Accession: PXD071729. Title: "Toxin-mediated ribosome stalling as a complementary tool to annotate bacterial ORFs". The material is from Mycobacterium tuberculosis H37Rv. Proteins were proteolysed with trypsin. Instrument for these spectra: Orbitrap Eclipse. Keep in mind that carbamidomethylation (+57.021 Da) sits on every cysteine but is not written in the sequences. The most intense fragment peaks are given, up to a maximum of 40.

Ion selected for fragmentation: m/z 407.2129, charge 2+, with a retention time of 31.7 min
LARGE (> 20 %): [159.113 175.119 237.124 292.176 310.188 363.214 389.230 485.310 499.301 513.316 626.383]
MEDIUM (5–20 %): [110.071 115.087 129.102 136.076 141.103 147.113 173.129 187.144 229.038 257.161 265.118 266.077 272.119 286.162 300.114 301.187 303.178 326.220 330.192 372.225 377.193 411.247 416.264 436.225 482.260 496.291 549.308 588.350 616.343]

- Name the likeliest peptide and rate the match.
  TYLAM[Oxidation]AK 98%

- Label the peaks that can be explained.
  237.124 is a2 | 485.310 is y5-CH4SO | 136.076 is immonium Y | 549.308 is y5 | 129.102 is y1-H2O | 372.225 is y4-CH4SO | 436.225 is y4 | 301.187 is y3-CH4SO | 265.118 is b2 | 147.113 is y1

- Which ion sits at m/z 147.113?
  mz=147.113; ion=y1; description=the last residue (K), charge 1+

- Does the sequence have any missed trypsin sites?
  No missed sites.

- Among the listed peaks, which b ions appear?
  b2.